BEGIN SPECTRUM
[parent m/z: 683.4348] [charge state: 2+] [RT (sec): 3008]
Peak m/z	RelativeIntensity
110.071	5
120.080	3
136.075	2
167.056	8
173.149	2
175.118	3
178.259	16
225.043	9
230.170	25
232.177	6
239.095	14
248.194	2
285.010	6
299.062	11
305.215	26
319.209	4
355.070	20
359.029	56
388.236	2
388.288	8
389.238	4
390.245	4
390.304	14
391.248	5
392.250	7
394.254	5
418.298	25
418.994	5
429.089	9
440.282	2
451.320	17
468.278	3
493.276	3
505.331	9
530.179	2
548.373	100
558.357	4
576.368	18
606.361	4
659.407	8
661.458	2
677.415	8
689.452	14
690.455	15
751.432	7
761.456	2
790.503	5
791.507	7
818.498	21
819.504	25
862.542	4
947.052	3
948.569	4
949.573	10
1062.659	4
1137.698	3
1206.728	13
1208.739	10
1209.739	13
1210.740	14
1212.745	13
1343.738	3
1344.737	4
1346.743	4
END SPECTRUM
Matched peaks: cleaved tag (305.215), a1 (390.304), b1 (418.298), y1 (451.320), b2 (505.331), y2 (548.373), b3-H2O (558.357), b3 (576.368), y3-H2O (659.407), a4 (661.458), y3 (677.415), b4 (689.452), y4 (790.503), b5 (818.498), y6 (948.569)
Proposed sequence: [TMTpro]-ISAIEPK[TMTpro] [99%]
Modified residues: a TMTpro tag on the N-terminus and a TMTpro tag on K7 | Monoisotopic mass: 1364.8524 Da | Error: +1.9 ppm | Intensity explained: 40% | Cleavages seen: 6 of 6 | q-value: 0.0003

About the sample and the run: Taxon: Mus musculus. Sample details: material: heart. Proteins were digested with trypsin. Mass spectrometer Orbitrap Fusion Lumos, fragmentation HCD.